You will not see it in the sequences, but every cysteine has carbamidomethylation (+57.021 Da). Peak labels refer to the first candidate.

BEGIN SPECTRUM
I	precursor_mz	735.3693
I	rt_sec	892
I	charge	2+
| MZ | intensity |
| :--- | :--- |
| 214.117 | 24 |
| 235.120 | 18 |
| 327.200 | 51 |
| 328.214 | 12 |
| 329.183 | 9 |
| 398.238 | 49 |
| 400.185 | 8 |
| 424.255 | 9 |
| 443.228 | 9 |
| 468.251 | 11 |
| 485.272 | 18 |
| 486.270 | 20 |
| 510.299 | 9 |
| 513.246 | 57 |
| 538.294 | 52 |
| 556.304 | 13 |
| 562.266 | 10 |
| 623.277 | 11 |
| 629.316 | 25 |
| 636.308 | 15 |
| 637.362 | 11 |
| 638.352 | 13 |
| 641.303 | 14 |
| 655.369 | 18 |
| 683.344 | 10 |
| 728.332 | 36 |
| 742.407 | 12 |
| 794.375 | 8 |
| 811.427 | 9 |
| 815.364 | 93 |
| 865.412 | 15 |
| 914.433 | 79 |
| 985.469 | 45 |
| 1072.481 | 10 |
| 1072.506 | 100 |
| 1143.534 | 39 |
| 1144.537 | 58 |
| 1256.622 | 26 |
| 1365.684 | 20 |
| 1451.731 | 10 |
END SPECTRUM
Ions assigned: 513.25 = y(4), 641.30 = y(5), 728.33 = y(6), 815.36 = y(7), 914.43 = y(8), 985.47 = y(9), 1072.51 = y(10), 1143.53 = y(11), 1256.62 = y(12), 214.12 = b(2), 327.20 = b(3), 398.24 = b(4), 485.27 = b(5), 556.30 = b(6), 655.37 = b(7), 742.41 = b(8), 468.25 = b(5)-NH3, 538.29 = b(6)-H2O, 637.36 = b(7)-H2O, 638.35 = b(7)-NH3, 811.43 = b(9)-H2O, 235.12 = internal PH, 329.18 = internal ASAV
Sequence: NVIASAVSSQPHPY
Posterior probability: 0.99
Modified residues: none
Formula: C65H100N18O21
Theoretical neutral mass: 1468.7310 Da
Share of listed intensity explained: 75%
From protein: Uncharacterized protein (Amuc_1411, B2UKW1)
Protein positions: 126-139
Protein's organism: Akkermansia muciniphila
Peptide ends: one end was not made by the enzyme
Stretches of unproven order: N1-V2, P11-Y14

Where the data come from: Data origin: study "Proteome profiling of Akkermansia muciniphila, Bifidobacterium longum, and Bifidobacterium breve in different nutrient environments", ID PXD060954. Sample source (organism): Akkermansia muciniphila ATCC BAA-835. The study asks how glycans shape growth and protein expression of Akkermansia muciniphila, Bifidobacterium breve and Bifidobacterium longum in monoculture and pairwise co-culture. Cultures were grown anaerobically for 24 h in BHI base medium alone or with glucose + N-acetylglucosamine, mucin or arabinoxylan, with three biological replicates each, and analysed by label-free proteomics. Digestion protease: trypsin. For these measurements the instrument was timsTOF Pro.